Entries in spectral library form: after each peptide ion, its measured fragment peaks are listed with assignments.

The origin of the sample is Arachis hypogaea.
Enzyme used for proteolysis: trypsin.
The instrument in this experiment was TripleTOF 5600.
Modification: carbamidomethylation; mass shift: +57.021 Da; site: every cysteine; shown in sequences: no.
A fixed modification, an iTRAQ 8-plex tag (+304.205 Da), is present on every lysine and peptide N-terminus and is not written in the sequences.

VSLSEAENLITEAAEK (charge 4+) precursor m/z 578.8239
  102.050:19
  143.098:20
  145.094:15
  147.104:14
  173.088:18
  199.068:13
  200.137:13
  201.082:21
  201.179:55
  203.101:13
  203.180:16
  217.080:15 [internal SE]
  219.189:37
  221.189:19
  231.094:20
  244.092:21 [internal EN]
  302.134:15 [internal TEA]
  305.209:36 [intact tag]
  315.127:23 [internal AEN]
  404.277:100 [b1]
  451.318:95 [y1]
  473.300:79 [b2-H2O]
  491.311:77 [b2]
  562.340:18 [y2-H2O]
  586.381:17 [b3-H2O]
  604.400:40 [b3]
  651.398:32 [y3]
  673.411:22 [b4-H2O]
  673.430:17
  691.427:17 [b4]
  722.426:25 [y4]
  820.467:34 [b5]
  820.495:22
  891.504:24 [b6]
  891.528:17
  952.516:18 [y6]
  1020.547:15 [b7]
  1134.589:24 [b8]
  1134.622:19
  1247.668:17 [b9]
Probability: 0.99

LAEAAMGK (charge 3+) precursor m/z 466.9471
  110.068:9
  130.064:9
  140.029:15
  141.091:14
  143.098:13
  145.105:8
  147.105:10
  153.104:16
  159.097:8
  186.102:8
  201.178:26
  203.182:18
  219.191:17
  221.192:8
  255.085:100
  305.208:20 [intact tag]
  390.298:7 [a1]
  418.292:59 [b1]
  451.296:10
  451.306:8
  451.322:34 [y1]
  489.328:14 [b2]
  489.350:9
  507.277:9
  508.335:30 [y2]
  508.356:11
  517.358:8
  532.339:20
  549.365:7
  550.352:8
  564.394:9
  618.373:34 [b3]
  639.381:15 [y3]
  678.438:24
  678.460:20
  689.402:16 [b4]
  689.426:18
  693.347:10
  760.445:8 [b5]
  760.464:9
Probability: 0.99

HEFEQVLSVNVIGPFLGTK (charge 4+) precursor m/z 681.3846
  127.083:15
  130.062:16
  136.072:18
  143.096:13
  155.078:23
  159.087:62
  201.178:31
  217.129:31
  219.187:19
  245.126:13
  305.207:13
  376.240:28
  376.254:28
  381.160:15
  383.166:14
  424.207:15 [b4 2+]
  442.267:17 [b1]
  442.283:12
  451.314:30 [y1]
  489.333:18
  571.314:17 [b2]
  592.320:15
  609.380:47 [y3]
  609.405:20
  628.827:29 [b8-H2O 2+]
  722.467:14 [y4]
  731.430:18
  731.462:19
  864.453:12
  884.422:21
  975.480:100 [b5]
  975.503:29
  1012.506:20
  1046.568:12
  1074.550:53 [b6]
  1074.564:15
  1187.614:14 [b7]
  1256.683:31
  1274.672:14 [b8]
  1487.794:15 [b10]
Probability: 0.99